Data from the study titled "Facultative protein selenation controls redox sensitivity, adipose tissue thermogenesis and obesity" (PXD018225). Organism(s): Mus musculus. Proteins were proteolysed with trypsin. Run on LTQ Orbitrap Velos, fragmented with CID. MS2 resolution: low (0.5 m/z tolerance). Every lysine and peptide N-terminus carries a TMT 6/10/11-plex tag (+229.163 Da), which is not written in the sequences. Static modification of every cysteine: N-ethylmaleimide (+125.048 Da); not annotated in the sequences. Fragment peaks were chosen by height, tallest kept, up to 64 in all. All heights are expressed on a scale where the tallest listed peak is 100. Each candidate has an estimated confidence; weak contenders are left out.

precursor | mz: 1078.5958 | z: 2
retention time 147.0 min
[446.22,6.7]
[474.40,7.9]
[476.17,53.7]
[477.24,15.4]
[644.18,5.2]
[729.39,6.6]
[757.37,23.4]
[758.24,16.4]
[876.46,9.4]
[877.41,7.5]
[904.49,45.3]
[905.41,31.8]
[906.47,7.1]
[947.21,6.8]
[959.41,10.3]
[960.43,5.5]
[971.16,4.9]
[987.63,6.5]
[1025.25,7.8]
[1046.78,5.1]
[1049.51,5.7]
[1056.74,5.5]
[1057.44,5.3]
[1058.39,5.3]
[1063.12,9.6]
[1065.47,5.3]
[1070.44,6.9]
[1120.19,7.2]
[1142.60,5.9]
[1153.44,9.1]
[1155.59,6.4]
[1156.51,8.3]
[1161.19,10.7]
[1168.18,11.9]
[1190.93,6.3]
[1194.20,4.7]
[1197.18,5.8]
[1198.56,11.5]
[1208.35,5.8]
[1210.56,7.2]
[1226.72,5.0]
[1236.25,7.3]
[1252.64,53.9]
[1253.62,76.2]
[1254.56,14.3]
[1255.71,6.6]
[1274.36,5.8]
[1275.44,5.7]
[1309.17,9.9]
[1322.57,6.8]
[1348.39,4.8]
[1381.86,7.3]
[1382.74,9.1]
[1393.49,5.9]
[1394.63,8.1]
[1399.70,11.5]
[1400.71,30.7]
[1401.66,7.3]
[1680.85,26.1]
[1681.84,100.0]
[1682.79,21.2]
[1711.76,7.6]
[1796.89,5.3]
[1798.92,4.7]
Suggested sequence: MDPALFPPVPLFSGVPSR 0.90
Formula: C99[13C]4H159N22[15N]O25S
Theoretical neutral mass: 2155.1703 Da
Backbone bonds with an ion: 6 of 17
Source protein: Mannosyl-oligosaccharide glucosidase (Mogs, Q80UM7)
Organism: Mus musculus
Order not shown by the fragments: M1-D2, P3-A4, P8-V9, P10-R18
Assigned peaks: 959.41 y9 | 1155.59 y11 | 1252.64 y12 | 1399.70 y13 | 1680.85 y16 | 476.17 b2 | 644.18 b4 | 757.37 b5 | 904.49 b6 | 1382.74 y13-NH3 | 729.39 a5 | 876.46 a6 | 1070.44 a8 | 477.24 b2+i | 905.41 b6+i | 960.43 y9+i